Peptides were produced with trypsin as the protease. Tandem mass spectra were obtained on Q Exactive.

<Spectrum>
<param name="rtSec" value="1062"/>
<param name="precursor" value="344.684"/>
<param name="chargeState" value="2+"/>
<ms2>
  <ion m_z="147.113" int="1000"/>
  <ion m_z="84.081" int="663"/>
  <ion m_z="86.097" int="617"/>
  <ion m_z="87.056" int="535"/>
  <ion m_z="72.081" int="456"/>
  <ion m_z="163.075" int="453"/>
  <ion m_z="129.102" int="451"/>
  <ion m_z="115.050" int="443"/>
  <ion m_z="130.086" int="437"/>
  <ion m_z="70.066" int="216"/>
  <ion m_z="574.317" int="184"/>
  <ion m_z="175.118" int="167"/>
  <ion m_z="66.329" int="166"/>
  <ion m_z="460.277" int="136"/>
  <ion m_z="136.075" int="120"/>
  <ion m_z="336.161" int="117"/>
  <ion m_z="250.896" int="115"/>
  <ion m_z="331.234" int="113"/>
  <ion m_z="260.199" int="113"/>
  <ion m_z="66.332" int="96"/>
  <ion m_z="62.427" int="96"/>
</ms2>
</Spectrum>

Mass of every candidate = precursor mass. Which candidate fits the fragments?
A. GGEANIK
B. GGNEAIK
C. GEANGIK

Pick B, GGNEAIK. The counts of b and y ions that match are 4 for A, 6 for B and 2 for C.

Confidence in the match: 99%
Matched peaks: K-NH3 immonium at 84.081 | L/I immonium at 86.097 | a2 at 87.056 | b2 at 115.050 | y1-H2O at 129.102 | y1-NH3 at 130.086 | y1 at 147.113 | y2 at 260.199 | y3 at 331.234 | y4 at 460.277 | y5 at 574.317